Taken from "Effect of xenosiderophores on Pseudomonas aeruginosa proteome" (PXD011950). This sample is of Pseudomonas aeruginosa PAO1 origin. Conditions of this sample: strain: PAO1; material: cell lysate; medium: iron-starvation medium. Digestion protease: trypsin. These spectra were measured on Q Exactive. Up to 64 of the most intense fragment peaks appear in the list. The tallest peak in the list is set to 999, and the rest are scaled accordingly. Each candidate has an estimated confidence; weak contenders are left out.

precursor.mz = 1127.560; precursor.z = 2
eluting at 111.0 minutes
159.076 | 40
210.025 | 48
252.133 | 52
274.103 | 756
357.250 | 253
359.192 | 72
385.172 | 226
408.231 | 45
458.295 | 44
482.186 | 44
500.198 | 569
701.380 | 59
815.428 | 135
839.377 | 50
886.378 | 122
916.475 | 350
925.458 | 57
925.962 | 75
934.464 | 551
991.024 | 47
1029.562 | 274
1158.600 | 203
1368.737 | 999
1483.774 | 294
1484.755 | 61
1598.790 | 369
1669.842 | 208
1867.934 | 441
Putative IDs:
1. TGDLPTADDPLELTNENTPLK, 0.99
Elemental formula: C96H156N24O38
Intensity explained: 94%
Bonds covered: 14 of 20
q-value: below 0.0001
From protein: Glucose dehydrogenase (gcd, Q9I1I5)
Position in protein: 204-224
Labelled peaks: {"159.076": "b2", "274.103": "b3", "357.250": "y3", "385.172": "int PTAD", "458.295": "y4", "500.198": "int PTADD", "701.380": "y6", "815.428": "y7", "886.378": "b9", "916.475": "y8", "925.458": "y17-H2O 2+", "925.962": "y17-NH3 2+", "934.464": "y17 2+", "991.024": "y18 2+", "1029.562": "y9", "1158.600": "y10", "1368.737": "y12", "1483.774": "y13", "1598.790": "y14", "1669.842": "y15", "1867.934": "y17"}